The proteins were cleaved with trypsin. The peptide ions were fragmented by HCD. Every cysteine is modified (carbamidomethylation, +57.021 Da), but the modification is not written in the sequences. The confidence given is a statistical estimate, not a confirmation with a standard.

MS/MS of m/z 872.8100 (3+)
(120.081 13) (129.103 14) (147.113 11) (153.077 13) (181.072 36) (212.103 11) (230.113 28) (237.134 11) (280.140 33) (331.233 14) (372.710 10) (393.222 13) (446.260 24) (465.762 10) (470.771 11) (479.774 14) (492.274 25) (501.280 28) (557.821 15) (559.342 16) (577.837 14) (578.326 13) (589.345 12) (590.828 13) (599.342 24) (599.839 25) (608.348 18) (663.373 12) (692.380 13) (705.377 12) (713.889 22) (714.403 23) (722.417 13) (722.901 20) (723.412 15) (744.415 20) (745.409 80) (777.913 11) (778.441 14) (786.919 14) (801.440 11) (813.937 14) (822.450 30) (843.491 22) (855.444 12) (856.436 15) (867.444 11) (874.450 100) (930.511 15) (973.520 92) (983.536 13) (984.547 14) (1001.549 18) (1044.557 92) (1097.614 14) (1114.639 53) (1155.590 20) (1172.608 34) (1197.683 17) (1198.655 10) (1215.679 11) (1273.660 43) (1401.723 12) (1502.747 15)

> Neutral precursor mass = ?
2615.408 Da, which is the difference m/z − 1.00728 multiplied by 3.

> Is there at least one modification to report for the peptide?
Yes, record carbamylation on the N-terminus.

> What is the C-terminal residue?
Lysine, i.e. K.

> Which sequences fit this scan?
[+43.0058]-HVITLHVSALTQTQAVEGEIDLAK 0.99

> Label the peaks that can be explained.
129.103 is y1-H2O | 147.113 is y1 | 153.077 is a1 | 181.072 is b1 | 212.103 is internal-TQ-H2O | 230.113 is internal-TQ | 237.134 is internal-HV | 280.140 is b2 | 331.233 is y3 | 372.710 is b6++ | 393.222 is b3 | 446.260 is y4 | 465.762 is b8++ | 492.274 is b9-H2O++ | 501.280 is b9++ | 557.821 is b10++ | 559.342 is y5 | 589.345 is b5-H2O | 599.342 is b11-H2O++ | 599.839 is b11-H2O++ isotope | 608.348 is b11++ | 663.373 is b12-H2O++ | 713.889 is b13-H2O++ | 722.901 is b13++ | 744.415 is b6 | 745.409 is y7 | 777.913 is b14-H2O++ | 786.919 is b14++ | 813.937 is b15-NH3++ | 822.450 is b15++ | 843.491 is b7 | 856.436 is y8-H2O | 874.450 is y8 | 930.511 is b8 | 973.520 is y9 | 983.536 is b9-H2O | 984.547 is b9-H2O isotope | 1001.549 is b9 | 1044.557 is y10 | 1114.639 is b10 | 1155.590 is y11-NH3 | 1172.608 is y11 | 1197.683 is b11-H2O | 1215.679 is b11 | 1273.660 is y12 | 1401.723 is y13 | 1502.747 is y14

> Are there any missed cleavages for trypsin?
No, none.

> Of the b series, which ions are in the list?
b1, b2, b3, b6, b7, b8, b9, b10, b11, b13, b14 and b15.